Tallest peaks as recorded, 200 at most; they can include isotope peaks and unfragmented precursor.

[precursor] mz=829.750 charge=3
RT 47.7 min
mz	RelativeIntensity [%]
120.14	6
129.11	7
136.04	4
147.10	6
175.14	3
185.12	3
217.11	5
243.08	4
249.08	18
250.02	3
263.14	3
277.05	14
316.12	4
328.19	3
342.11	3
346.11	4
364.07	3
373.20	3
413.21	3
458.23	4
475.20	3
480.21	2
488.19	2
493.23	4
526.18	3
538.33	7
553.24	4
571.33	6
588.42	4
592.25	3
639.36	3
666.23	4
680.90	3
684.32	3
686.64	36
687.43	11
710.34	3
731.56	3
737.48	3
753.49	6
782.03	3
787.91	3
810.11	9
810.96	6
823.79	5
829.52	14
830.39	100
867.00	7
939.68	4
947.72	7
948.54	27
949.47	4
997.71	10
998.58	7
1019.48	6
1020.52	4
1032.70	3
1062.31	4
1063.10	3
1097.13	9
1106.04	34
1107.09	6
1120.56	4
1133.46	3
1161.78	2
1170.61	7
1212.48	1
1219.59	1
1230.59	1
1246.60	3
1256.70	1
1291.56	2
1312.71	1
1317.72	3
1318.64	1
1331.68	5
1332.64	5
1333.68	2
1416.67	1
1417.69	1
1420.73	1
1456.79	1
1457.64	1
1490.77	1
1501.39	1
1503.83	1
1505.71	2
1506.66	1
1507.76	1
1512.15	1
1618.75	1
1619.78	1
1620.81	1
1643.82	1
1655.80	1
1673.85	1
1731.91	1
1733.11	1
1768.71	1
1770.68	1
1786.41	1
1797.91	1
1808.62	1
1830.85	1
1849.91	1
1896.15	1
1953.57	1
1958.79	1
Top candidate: FESEVYILSKDEGGRHTPFFK with an M+1 precursor
ID confidence: 80%
Ions assigned: 120.14 immonium F, 129.11 y1-H2O, 136.04 immonium Y, 147.10 y1, 249.08 a2, 277.05 b2, 346.11 b3-H2O, 364.07 b3, 475.20 b4-H2O, 493.23 b4, 538.33 y4, 571.33 b15+++, 588.42 y10++, 592.25 b5, 639.36 y5, 710.34 y12++, 753.49 y13++, 810.11 y14++, 823.79 parent-H2O+++, 997.71 y17++, 1062.31 y18++, 1097.13 b19++, 1106.04 y19++, 1505.71 y13, 1506.66 y13 isotope, 1618.75 y14, 1619.78 y14 isotope, 1731.91 y15

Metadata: Digestion was done with trypsin. Tandem mass spectra were obtained on Orbitrap Fusion by means of HCD fragmentation. Fragment m/z values are accurate only to about 0.5.